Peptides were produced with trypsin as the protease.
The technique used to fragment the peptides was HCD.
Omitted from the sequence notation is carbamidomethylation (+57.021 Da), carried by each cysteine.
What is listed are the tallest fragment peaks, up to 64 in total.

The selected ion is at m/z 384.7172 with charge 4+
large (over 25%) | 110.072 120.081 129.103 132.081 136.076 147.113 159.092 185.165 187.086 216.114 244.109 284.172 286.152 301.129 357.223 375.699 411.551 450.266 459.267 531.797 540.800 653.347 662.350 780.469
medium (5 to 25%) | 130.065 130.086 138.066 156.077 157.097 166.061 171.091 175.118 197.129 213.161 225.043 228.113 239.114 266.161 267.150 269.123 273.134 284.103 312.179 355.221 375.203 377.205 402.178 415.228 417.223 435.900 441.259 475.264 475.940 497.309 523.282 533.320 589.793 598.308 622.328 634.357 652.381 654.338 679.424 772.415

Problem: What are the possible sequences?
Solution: IVGWYHTGPKLHK, 99%

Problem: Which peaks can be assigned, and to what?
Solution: 216.114: internal GW-CO, 185.165: a2, 301.129: internal YH, 662.350: y11²⁺, 110.072: immonium H, 540.800: y9²⁺, 244.109: internal GW, 129.103: y1-H2O, 780.469: y7, 450.266: y8-H2O²⁺, 531.797: y9-H2O²⁺, 459.267: y8²⁺, 159.092: immonium W, 147.113: y1, 136.076: immonium Y, 653.347: y11-H2O²⁺, 284.172: y2, 679.424: y6, 130.086: y1-NH3, 239.114: internal HT, 213.161: b2, 402.178: internal YHT, 266.161: y2-H2O, 157.097: internal VG, 273.134: internal YH-CO

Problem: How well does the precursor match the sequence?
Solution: Compared with the calculated m/z (384.7175), the error amounts to -0.8 ppm.